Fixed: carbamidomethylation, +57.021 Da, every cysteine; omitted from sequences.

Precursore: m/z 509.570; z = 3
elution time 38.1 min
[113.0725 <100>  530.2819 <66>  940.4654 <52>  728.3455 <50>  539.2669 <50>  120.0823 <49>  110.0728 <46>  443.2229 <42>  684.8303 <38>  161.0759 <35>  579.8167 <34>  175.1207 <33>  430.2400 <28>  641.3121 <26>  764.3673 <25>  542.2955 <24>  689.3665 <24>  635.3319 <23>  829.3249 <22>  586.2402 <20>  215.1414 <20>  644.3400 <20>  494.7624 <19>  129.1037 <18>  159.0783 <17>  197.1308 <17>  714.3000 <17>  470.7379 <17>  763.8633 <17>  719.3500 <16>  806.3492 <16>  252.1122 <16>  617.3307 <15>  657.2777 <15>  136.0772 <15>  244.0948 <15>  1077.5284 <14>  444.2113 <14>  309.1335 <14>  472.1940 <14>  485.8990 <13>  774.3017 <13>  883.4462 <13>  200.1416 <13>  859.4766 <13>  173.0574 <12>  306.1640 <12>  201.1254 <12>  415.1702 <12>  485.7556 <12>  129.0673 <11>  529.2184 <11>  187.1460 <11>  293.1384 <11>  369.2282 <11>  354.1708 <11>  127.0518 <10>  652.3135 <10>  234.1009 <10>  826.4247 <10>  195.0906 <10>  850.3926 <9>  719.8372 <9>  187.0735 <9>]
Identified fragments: y(1) = 175.1207; y(2) = 306.1640; y(3) = 443.2229; y(4) = 542.2955; y(5) = 689.3665; y(6) = 826.4247; y(7) = 883.4462; y(8) = 940.4654; y(8)^2+ = 470.7379; y(9) = 1077.5284; y(9)^2+ = 539.2669; y(11)^2+ = 641.3121; y(12)^2+ = 684.8303; y(13)^2+ = 728.3455; y(13)^3+ = 485.8990; b(2) = 159.0783; y(13)-NH3^2+ = 719.8372; precursor^2+ = 763.8633; HGG internal = 252.1122; H immonium = 110.0728; F immonium = 120.0823; precursor^2+ iso1 = 764.3673
Top hit: ASSGFHGGHFVHMR
Assignment confidence: very likely
PTMs: none
Chemical formula: C67H95N23O17S
Monoisotopic mass: 1525.6997 Da
Intensity explained: 43%
Bonds covered: 12 of 13
Protein: Heterogeneous nuclear ribonucleoprotein H3 (HNRNPH3, P31942)
Location: 187-200
Order not fixed by the main ion series: G4-F5

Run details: Species sampled: Homo sapiens. Fragmentation used: HCD.